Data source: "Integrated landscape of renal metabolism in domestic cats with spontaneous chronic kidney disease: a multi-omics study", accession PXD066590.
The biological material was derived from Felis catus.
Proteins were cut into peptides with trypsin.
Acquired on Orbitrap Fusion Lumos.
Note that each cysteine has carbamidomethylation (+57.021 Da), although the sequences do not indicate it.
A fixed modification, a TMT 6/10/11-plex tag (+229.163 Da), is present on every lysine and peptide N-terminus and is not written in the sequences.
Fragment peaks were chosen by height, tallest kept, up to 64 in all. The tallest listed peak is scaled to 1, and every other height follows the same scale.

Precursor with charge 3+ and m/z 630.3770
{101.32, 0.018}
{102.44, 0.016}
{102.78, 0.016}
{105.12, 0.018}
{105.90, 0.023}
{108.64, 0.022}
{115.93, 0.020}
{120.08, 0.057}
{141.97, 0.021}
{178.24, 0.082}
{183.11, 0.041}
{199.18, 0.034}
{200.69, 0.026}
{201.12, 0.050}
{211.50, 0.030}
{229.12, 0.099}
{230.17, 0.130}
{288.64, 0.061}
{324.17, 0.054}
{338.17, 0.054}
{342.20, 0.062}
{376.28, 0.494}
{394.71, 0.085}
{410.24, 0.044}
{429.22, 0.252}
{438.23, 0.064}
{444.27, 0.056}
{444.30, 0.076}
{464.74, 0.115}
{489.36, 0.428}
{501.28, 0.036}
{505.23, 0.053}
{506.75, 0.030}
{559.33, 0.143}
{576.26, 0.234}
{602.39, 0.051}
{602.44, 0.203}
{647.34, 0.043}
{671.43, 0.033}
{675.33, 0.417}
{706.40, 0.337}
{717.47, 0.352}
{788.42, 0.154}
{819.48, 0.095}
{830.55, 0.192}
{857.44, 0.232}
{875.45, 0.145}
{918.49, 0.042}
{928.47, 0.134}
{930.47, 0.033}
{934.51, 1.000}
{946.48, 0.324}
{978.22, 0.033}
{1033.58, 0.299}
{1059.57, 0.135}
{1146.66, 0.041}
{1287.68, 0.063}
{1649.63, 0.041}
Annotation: y1 376.28 | y2 489.36 | y3 602.44 | y4 717.47 | y5 830.55 | b2 505.23 | b3 576.26 | b4 675.33 | b5 788.42 | b6 875.45 | b7 946.48 | b8 1059.57 | b10 1287.68 | b6-H2O 857.44 | b7-H2O 928.47 | a4 647.34 | a7 918.49 | int. LS-H2O 183.11 | int. LS 201.12 | int. ID 229.12 | int. IID 342.20 | tag ion 230.17
Assignment: DCAVLSAIIDLIK
ID confidence: very high
Formula: C79[13C]8H151N17[15N]2O24S | Share of listed intensity explained: 54% | Bond coverage: 11 of 12 | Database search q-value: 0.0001 | From protein: RNA helicase (DHX36, A0ABI7WSS7) | Measured neutral mass: 1888.109 Da | Residues whose order the peaks leave open: D1-C2